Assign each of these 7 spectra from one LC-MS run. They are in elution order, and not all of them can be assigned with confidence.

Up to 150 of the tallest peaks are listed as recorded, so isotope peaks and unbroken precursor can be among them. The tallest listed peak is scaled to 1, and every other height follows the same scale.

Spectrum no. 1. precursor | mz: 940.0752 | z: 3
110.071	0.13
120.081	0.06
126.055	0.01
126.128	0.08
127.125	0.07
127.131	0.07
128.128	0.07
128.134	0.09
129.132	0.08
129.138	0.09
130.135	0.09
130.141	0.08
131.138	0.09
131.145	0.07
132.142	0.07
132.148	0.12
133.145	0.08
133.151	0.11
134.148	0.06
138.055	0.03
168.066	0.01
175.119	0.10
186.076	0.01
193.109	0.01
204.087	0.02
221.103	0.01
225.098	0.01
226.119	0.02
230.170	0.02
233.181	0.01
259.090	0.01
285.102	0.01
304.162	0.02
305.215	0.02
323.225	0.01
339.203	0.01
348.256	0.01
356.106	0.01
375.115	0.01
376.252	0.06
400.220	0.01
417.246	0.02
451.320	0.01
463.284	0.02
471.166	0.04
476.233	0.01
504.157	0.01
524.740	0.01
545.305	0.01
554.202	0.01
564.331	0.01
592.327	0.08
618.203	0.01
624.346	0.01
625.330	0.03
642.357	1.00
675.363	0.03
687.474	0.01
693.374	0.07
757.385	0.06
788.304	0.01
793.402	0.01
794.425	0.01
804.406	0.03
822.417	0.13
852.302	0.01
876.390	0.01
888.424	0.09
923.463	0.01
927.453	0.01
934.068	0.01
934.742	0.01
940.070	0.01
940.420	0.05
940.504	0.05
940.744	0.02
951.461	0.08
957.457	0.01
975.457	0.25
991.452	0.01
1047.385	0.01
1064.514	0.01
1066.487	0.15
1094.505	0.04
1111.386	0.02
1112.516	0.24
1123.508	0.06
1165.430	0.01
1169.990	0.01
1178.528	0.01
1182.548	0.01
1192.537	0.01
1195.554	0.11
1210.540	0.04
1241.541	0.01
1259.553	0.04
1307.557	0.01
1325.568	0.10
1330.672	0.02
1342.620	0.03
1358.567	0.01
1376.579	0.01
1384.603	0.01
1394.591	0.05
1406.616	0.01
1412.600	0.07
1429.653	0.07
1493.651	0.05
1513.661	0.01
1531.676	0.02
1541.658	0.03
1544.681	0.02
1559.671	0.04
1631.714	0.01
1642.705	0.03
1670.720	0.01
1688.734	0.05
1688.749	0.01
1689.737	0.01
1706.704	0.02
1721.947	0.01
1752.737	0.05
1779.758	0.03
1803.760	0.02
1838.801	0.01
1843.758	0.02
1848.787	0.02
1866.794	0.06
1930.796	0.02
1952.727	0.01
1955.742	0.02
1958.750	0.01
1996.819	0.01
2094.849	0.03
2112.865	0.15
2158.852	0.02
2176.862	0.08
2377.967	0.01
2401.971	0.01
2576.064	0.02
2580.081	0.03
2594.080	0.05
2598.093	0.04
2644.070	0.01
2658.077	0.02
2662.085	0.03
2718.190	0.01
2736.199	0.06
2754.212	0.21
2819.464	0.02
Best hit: [+304.2071]-ASETEEN[+0.9840]GSDSFM[+15.9949]HSMDPQLER (confidence 99%)
Stretches of unproven order: none
Interpreted peaks: 642.357 -> y5, 975.457 -> y8, 1112.516 -> y9, 1066.487 -> b7, 2112.865 -> b17-CH4SO, 822.417 -> b5, 110.071 -> immonium H, 132.148 -> reporter, 133.151 -> reporter, 1195.554 -> y10-CH4SO, 175.119 -> y1, 1325.568 -> b10, 129.138 -> reporter, 128.134 -> reporter, 888.424 -> y7, 131.138 -> reporter, 130.135 -> reporter, 129.132 -> reporter, 592.327 -> b3, 951.461 -> b6, 2176.862 -> b17, 130.141 -> reporter, 133.145 -> reporter, 126.128 -> reporter, 693.374 -> b4, 132.142 -> reporter, 127.125 -> reporter, 1429.653 -> y12-CH4SO, 131.145 -> reporter, 127.131 -> reporter, 128.128 -> reporter, 1412.600 -> b11, 757.385 -> y6, 134.148 -> reporter, 1866.794 -> b15-CH4SO, 120.081 -> immonium F, 1123.508 -> b8, 376.252 -> b1, 1394.591 -> b11-H2O, 1493.651 -> y12, 1688.734 -> y15-CH4SO, 1752.737 -> y15, 1259.553 -> y10, 1559.671 -> b12, 471.166 -> int. HSMD, 1210.540 -> b9, 1094.505 -> y9-H2O, 1342.620 -> y11-CH4SO, 625.330 -> y5-NH3, 1642.705 -> b13-CH4SO, 1779.758 -> b14-CH4SO, 804.406 -> b5-H2O, 675.363 -> b4-H2O, 1541.658 -> b12-H2O, 1531.676 -> a12, 304.162 -> y2, 1706.704 -> b13, 2158.852 -> b17-H2O, 1930.796 -> b15, 417.246 -> y3, 1544.681 -> y13-CH4SO, 463.284 -> b2, 226.119 -> int. PQ, 1843.758 -> b14, 305.215 -> intact tag, 1803.760 -> y16-CH4SO, 1307.557 -> b10-H2O, 225.098 -> int. HS, 794.425 -> a5, 348.256 -> a1, 940.070 -> precursor+++, 923.463 -> a6, 339.203 -> int. PQL, 1192.537 -> b9-H2O, 1631.714 -> y14-CH4SO, 564.331 -> a3, 1384.603 -> a11, 1996.819 -> y17, 1241.541 -> y10-H2O, 1689.737 -> y15-CH4SO iso1, 2401.971 -> b19, 1182.548 -> a9, 400.220 -> y3-NH3, 285.102 -> int. M[+15.9949]H, 375.115 -> int. N[+0.9840]GSD, 624.346 -> y5-H2O, 1406.616 -> y11, 934.068 -> precursor-H2O+++, 545.305 -> y4

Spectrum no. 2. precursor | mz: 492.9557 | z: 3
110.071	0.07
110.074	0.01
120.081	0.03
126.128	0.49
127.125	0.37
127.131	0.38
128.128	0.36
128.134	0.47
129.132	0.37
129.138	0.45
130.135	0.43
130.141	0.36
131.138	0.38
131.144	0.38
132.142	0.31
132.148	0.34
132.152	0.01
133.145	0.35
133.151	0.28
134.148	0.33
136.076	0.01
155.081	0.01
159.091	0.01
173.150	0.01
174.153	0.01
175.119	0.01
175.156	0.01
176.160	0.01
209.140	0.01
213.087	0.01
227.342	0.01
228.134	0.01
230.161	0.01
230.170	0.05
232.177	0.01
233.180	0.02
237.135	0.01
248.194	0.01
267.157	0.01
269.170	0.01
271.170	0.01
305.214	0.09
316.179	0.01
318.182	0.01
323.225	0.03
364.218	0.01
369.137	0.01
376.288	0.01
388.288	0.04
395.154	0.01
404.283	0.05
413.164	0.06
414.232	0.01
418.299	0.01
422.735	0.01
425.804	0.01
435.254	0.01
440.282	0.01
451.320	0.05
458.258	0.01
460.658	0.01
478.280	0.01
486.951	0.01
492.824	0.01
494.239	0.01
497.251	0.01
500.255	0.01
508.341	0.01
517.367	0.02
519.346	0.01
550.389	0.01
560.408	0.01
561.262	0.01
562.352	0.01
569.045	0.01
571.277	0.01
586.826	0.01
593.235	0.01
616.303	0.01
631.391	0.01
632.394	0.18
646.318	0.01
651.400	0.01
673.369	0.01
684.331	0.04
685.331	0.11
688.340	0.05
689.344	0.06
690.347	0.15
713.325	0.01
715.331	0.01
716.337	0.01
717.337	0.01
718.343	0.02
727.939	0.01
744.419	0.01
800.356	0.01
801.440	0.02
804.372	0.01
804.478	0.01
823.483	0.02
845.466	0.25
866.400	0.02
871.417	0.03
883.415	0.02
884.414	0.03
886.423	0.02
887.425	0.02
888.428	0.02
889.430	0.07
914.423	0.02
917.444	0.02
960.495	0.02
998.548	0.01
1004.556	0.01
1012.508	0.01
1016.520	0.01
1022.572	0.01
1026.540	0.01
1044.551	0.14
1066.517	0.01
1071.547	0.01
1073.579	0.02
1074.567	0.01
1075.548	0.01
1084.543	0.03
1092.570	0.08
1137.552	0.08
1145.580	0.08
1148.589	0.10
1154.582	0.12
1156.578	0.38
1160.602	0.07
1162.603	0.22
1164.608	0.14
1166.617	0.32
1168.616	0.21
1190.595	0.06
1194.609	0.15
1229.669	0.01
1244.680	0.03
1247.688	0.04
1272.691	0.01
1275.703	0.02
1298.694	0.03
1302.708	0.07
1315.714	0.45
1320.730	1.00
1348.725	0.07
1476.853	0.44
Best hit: [+304.2071]-VLDTAAEK[+304.2071] and a sodium ion in place of a proton (+21.982 Da), position not fixed by the fragments (confidence 40%)
Interpreted peaks: 126.128 -> reporter, 128.134 -> reporter, 129.138 -> reporter, 1476.853 -> precursor, 130.135 -> reporter, 131.138 -> reporter, 127.131 -> reporter, 131.144 -> reporter, 127.125 -> reporter, 129.132 -> reporter, 128.128 -> reporter, 130.141 -> reporter, 133.145 -> reporter, 132.148 -> reporter, 134.148 -> reporter, 132.142 -> reporter, 133.151 -> reporter, 845.466 -> y5, 632.394 -> b3, 305.214 -> intact tag, 451.320 -> y1, 404.283 -> b1, 1073.579 -> y7, 960.495 -> y6, 517.367 -> b2, 376.288 -> a1, 1026.540 -> b7, 744.419 -> y4, 804.478 -> b5, 998.548 -> a7, 486.951 -> precursor-H2O+++, 414.232 -> y5-H2O++, 132.152 -> reporter

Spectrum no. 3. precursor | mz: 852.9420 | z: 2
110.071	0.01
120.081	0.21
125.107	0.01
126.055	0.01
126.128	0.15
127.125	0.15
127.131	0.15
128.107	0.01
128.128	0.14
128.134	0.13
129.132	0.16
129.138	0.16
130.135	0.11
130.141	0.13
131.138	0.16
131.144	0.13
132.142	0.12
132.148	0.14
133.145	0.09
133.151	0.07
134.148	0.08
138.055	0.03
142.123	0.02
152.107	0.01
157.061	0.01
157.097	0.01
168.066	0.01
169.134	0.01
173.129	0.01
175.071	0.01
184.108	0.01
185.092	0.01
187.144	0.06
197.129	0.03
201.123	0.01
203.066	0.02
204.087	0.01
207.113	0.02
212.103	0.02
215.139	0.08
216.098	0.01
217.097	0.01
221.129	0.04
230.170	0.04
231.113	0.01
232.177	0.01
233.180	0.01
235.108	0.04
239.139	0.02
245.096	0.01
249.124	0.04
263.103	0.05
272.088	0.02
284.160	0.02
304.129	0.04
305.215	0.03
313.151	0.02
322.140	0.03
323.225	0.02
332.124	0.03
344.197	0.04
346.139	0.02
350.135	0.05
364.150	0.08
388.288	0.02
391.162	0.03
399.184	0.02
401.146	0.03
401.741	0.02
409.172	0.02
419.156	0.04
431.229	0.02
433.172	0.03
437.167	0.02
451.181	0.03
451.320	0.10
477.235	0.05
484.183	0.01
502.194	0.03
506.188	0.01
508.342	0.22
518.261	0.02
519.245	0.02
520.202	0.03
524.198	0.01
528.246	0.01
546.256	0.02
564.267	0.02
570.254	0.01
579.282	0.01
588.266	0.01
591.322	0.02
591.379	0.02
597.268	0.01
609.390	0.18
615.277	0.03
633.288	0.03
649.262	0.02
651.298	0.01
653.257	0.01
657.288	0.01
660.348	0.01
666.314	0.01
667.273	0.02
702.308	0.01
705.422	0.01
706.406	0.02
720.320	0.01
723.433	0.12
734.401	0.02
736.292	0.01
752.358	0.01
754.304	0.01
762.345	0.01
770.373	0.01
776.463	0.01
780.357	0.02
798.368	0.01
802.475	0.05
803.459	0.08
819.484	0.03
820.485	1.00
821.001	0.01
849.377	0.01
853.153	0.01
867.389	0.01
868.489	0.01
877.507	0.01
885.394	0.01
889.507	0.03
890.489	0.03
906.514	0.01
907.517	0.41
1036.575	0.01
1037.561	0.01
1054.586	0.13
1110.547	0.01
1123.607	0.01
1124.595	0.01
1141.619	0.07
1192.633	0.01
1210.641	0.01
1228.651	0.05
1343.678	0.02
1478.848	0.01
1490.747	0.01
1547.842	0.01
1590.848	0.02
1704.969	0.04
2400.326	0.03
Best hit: LTFDSSFSPNTGK[+304.2071] (confidence 99%)
Stretches of unproven order: L1-T2
Interpreted peaks: 820.485 -> y5, 907.517 -> y6, 508.342 -> y2, 120.081 -> immonium F, 609.390 -> y3, 131.138 -> reporter, 129.138 -> reporter, 129.132 -> reporter, 126.128 -> reporter, 127.125 -> reporter, 127.131 -> reporter, 128.128 -> reporter, 132.148 -> reporter, 130.141 -> reporter, 128.134 -> reporter, 131.144 -> reporter, 1054.586 -> y7, 132.142 -> reporter, 723.433 -> y4, 130.135 -> reporter, 451.320 -> y1, 133.145 -> reporter, 803.459 -> y5-NH3, 134.148 -> reporter, 215.139 -> b2, 364.150 -> int. TFD, 133.151 -> reporter, 1141.619 -> y8, 187.144 -> a2, 263.103 -> int. FD, 802.475 -> y5-H2O, 477.235 -> b4, 350.135 -> int. FDS, 1228.651 -> y9, 221.129 -> int. TF-CO, 304.129 -> int. SSF-H2O, 235.108 -> int. SF, 344.197 -> b3-H2O, 249.124 -> int. TF, 305.215 -> intact tag, 890.489 -> y6-NH3, 197.129 -> b2-H2O, 633.288 -> b6-H2O, 889.507 -> y6-H2O, 332.124 -> int. FDS-H2O, 322.140 -> int. SSF, 451.181 -> int. TFDS, 706.406 -> y4-NH3, 212.103 -> int. PN, 1343.678 -> y10, 546.256 -> b5-H2O, 203.066 -> int. DS, 409.172 -> int. SSFS, 313.151 -> int. PNT, 437.167 -> int. FDSS, 591.379 -> y3-H2O, 780.357 -> b7-H2O, 564.267 -> b5, 346.139 -> int. TFD-H2O, 207.113 -> int. SF-CO, 231.113 -> int. TF-H2O, 1036.575 -> y7-H2O, 867.389 -> b8-H2O, 651.298 -> b6, 1123.607 -> y8-H2O, 1037.561 -> y7-NH3, 157.097 -> int. SP-CO, 705.422 -> y4-H2O, 217.097 -> int. SF-H2O, 1124.595 -> y8-NH3, 1210.641 -> y9-H2O, 175.071 -> int. SS, 185.092 -> int. SP, 770.373 -> a7, 157.061 -> int. SS-H2O, 885.394 -> b8, 798.368 -> b7, 1490.747 -> y11, 184.108 -> int. PN-CO, 216.098 -> int. NT

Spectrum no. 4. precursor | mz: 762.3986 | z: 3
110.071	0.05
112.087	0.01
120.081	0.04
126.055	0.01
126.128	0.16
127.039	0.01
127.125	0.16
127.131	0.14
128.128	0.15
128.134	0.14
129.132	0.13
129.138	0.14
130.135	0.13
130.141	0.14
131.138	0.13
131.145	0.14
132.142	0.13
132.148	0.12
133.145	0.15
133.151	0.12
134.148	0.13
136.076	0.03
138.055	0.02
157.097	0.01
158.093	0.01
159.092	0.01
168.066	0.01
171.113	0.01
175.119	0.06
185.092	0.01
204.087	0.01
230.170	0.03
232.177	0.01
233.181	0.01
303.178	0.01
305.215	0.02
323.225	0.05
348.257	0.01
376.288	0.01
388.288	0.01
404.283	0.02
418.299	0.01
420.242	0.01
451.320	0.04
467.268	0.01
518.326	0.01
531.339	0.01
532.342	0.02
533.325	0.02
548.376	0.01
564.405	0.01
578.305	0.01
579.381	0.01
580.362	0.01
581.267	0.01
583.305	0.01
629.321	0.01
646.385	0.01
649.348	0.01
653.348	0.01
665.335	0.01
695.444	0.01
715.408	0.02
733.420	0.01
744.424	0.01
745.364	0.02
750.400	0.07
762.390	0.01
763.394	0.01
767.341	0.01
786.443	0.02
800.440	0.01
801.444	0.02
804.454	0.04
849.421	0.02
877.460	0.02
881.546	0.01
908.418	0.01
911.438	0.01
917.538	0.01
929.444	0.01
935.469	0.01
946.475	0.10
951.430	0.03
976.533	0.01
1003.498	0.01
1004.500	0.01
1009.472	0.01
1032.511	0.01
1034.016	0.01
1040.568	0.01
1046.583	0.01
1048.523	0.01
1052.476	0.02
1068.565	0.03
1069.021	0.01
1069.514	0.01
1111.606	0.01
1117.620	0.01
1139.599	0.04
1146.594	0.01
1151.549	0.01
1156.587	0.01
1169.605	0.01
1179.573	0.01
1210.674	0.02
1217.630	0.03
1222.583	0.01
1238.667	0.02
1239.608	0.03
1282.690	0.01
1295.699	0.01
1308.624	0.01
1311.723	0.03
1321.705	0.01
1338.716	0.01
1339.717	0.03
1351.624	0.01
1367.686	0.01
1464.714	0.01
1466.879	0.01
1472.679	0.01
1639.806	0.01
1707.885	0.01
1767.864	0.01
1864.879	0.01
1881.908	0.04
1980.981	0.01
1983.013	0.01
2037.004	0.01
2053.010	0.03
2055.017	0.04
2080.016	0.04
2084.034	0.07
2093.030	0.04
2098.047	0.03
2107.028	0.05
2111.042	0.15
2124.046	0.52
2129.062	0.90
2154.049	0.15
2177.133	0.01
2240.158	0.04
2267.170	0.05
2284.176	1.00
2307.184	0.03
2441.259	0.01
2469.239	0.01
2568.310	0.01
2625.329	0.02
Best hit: [+304.2071]-VNQSALEAVTPSPSFQQR + a sodium ion in place of a proton (+21.982 Da) (site open) (confidence 90%)
Interpreted peaks: 127.125 -> reporter, 126.128 -> reporter, 133.145 -> reporter, 128.128 -> reporter, 129.138 -> reporter, 131.145 -> reporter, 127.131 -> reporter, 128.134 -> reporter, 130.141 -> reporter, 130.135 -> reporter, 129.132 -> reporter, 134.148 -> reporter, 132.142 -> reporter, 131.138 -> reporter, 132.148 -> reporter, 133.151 -> reporter, 946.475 -> y8, 175.119 -> y1, 1139.599 -> b8, 1881.908 -> y17, 120.081 -> immonium F, 804.454 -> b5, 1068.565 -> b7, 1339.717 -> b10, 1217.630 -> y11, 1311.723 -> a10, 305.215 -> intact tag, 404.283 -> b1, 1210.674 -> a9, 1238.667 -> b9, 786.443 -> b5-H2O, 745.364 -> y6-NH3, 849.421 -> y7, 715.408 -> b4-H2O, 917.538 -> b6, 1767.864 -> y16, 1111.606 -> a8, 1321.705 -> b10-H2O, 1983.013 -> b16, 1351.624 -> y12-NH3, 1864.879 -> y17-NH3, 1146.594 -> y10, 1639.806 -> y15, 112.087 -> immonium R-NH3, 376.288 -> a1, 1707.885 -> b14, 665.335 -> y5, 1464.714 -> y13-NH3, 518.326 -> b2, 578.305 -> y4, 303.178 -> y2, 158.093 -> y1-NH3, 646.385 -> b3, 1040.568 -> a7, 733.420 -> b4, 929.444 -> y8-NH3

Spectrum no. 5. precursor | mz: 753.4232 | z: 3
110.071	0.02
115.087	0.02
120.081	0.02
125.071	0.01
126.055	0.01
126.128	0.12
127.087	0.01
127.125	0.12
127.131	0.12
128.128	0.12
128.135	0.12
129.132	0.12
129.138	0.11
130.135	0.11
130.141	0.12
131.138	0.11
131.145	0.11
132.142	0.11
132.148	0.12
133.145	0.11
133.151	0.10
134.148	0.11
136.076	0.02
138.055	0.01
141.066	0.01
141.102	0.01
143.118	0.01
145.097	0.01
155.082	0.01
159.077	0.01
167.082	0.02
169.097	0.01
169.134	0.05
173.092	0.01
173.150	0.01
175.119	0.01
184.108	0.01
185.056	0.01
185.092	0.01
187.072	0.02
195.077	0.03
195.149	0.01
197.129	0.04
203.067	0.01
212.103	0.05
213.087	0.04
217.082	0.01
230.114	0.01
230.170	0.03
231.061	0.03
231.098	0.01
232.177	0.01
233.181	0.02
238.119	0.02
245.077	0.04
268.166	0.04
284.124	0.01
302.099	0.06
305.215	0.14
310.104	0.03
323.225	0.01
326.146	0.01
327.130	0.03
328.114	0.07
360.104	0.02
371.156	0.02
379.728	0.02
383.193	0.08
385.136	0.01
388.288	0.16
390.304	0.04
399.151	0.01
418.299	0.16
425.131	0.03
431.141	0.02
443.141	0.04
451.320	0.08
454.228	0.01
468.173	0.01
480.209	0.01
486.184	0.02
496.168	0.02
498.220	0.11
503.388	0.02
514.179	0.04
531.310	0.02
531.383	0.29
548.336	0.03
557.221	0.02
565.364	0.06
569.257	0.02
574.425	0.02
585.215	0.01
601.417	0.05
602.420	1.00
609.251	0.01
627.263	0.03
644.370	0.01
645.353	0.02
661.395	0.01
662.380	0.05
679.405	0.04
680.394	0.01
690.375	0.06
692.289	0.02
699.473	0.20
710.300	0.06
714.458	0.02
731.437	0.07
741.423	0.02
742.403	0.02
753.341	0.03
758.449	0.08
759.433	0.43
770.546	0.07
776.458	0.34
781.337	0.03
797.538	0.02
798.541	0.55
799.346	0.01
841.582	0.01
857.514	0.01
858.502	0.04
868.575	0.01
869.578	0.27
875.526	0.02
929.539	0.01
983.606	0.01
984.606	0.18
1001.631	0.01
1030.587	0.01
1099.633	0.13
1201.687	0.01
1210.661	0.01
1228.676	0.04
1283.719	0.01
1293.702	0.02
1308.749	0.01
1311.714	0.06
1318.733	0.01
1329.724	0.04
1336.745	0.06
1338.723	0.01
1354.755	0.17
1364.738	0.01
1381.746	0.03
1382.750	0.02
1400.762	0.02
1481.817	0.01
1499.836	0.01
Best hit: unknown

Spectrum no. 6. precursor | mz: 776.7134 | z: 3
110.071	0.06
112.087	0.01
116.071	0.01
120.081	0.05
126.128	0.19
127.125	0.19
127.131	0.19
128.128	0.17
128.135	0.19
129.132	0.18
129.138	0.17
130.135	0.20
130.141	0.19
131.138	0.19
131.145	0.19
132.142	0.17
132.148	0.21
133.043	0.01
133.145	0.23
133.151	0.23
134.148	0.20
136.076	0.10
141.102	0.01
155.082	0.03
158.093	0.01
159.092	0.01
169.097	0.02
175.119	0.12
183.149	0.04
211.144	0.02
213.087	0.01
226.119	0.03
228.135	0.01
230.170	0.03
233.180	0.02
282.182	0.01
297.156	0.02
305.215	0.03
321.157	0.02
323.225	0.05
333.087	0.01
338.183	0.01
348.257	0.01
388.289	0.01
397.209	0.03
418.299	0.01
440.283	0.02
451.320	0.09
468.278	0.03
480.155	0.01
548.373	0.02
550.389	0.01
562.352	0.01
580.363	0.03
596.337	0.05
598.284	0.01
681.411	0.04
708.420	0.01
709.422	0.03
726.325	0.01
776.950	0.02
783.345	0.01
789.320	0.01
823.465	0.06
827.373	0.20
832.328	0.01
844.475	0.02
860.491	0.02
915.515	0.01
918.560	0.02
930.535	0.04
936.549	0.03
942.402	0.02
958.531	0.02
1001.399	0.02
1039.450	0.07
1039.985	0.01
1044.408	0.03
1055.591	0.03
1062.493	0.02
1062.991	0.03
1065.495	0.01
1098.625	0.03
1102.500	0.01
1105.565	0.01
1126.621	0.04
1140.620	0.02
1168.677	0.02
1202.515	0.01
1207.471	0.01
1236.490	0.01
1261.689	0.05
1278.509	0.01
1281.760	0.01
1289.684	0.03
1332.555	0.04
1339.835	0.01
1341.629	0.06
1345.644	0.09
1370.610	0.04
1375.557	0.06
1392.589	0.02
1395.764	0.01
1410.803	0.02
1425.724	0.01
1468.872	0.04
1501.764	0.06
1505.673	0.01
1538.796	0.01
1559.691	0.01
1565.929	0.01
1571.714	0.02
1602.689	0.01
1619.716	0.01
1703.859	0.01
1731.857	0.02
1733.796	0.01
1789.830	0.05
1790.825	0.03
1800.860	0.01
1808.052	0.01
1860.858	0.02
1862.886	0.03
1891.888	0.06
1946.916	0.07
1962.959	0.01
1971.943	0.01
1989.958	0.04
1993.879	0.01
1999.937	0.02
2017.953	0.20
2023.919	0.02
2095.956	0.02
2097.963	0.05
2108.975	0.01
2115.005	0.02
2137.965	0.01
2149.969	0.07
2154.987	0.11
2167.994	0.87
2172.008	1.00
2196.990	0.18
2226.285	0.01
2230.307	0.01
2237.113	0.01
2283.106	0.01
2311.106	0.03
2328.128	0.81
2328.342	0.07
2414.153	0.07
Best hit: unassigned

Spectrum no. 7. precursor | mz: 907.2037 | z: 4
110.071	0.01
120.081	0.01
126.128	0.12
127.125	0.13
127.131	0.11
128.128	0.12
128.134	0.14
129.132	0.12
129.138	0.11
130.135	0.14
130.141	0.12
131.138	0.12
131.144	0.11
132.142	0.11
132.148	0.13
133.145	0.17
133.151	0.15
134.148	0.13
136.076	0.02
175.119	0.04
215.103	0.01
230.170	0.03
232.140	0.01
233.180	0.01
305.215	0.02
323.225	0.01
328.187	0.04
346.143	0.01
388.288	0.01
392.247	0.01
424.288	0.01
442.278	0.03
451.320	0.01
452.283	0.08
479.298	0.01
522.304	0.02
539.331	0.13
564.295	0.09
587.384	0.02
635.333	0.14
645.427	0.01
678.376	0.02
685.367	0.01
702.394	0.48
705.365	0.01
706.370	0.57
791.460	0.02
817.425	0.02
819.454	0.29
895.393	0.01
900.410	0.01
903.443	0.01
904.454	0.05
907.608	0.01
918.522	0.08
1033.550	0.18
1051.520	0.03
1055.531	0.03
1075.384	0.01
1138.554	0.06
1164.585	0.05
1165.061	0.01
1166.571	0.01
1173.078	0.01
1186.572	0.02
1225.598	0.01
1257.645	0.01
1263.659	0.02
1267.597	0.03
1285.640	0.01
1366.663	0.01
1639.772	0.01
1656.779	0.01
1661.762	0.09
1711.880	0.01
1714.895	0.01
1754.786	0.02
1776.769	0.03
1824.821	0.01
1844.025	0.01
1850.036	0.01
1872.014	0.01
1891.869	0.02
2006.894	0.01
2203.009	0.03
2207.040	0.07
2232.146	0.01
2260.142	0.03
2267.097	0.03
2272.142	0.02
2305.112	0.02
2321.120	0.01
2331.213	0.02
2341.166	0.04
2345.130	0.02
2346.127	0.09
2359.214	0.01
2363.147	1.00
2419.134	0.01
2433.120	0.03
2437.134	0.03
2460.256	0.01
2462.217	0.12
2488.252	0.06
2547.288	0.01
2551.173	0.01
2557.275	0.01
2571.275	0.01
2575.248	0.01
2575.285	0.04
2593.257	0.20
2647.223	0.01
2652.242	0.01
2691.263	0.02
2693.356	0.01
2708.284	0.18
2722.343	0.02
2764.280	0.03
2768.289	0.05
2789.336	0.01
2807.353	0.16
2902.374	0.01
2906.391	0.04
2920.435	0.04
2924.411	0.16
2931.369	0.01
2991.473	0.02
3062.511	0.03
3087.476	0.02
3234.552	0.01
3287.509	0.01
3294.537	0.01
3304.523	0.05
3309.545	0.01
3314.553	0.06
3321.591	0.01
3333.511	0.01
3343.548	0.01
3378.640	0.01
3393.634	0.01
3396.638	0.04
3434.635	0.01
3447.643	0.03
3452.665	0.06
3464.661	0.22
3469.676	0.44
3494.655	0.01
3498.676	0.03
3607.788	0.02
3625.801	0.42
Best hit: unidentified

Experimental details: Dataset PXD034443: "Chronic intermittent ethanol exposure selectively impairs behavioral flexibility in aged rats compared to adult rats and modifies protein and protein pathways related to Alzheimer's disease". Sampled organism(s): Rattus norvegicus. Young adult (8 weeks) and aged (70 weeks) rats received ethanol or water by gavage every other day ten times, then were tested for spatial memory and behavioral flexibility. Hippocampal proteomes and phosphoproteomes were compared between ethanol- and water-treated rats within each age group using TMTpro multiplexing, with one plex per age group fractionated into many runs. Sample conditions: material: hippocampus; time: young adult (8 weeks old at start); tmt mix: ethanol gavage and water gavage rats; fraction: 2. Protease: trypsin. The experiment used Q Exactive HF as its mass spectrometer.